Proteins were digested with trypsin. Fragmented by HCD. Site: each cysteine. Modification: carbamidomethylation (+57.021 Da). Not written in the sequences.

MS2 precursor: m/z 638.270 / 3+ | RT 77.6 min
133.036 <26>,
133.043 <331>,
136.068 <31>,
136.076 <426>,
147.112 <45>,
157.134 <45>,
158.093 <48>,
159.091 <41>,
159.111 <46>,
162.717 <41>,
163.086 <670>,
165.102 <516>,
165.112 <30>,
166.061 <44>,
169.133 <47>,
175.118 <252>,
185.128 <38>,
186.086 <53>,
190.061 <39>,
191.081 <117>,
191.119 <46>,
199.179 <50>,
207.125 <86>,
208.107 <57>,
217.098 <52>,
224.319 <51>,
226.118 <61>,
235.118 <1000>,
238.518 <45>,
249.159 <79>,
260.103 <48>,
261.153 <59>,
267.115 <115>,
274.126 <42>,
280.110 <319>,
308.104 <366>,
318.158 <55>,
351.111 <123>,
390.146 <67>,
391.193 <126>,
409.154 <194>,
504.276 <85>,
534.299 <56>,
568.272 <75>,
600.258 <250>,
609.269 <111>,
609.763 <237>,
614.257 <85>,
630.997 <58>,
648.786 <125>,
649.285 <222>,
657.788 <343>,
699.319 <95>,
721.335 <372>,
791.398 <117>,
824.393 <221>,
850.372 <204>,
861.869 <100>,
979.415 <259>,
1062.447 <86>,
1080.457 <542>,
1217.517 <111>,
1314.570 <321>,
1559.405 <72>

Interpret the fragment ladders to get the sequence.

The precursor has m/z 638.270 and charge 3+, which gives a neutral mass of 1911.788 Da.

Reading from the C-terminal end, the y series starts at water plus a proton (19.018):
y1 175.118: +156.100 = R
y3 391.193: +216.075 = possibly D + T, or E + S
y4 504.276: +113.083 = L/I
y6 721.335: +217.059 = possibly C(+57.02) + G
y7 850.372: +129.037 = E
y8 979.415: +129.043 = E
y9 1080.457: +101.042 = T
y10 1217.517: +137.060 = H
y11 1314.570: +97.053 = P
MH+ exceeds the last y ion by 598.23, corresponding to a gap that this step does not resolve

Beginning at a proton (1.007), read the b ions from the N-terminus:
b1 191.081: +190.074 = F with the terminal +43.01
b2 351.111: +160.030 = C(+57.02)

Given the precursor mass, the b ion at 351.111 and the y ion at 1314.570 break bonds that are 248.12 apart: possibly F + T

That gives [+43.0058]-FC<gap 248.12>PHTEE<gap 217.059>L<gap 216.075>R; these steps do not settle the rest. Read L as L or I.

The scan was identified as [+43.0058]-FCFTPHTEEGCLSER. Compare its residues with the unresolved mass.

248.12 Da is FT, whose residues add up to 248.116.
217.059 Da is GC[+57.0215], whose residues add up to 217.052.
216.075 Da is SE, whose residues add up to 216.075.
Peptide mass: 1911.788 Da (calculated).

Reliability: very strong, 99%
Peak identities:
133.04  immonium C(cam)
158.09  y1-NH3
163.09  a1
175.12  y1
191.08  b1
207.13  int. PH-CO
235.12  int. PH
280.11  int. CF-CO
308.10  int. CF
351.11  b2
391.19  y3
409.15  int. CFT
504.28  y4
600.26  y10-H2O^2
609.27  y10^2
648.79  y11-H2O^2
649.29  y11-NH3^2
657.79  y11^2
721.34  y6
850.37  y7
861.87  y14^2
979.42  y8
1062.45  y9-H2O
1080.46  y9
1217.52  y10
1314.57  y11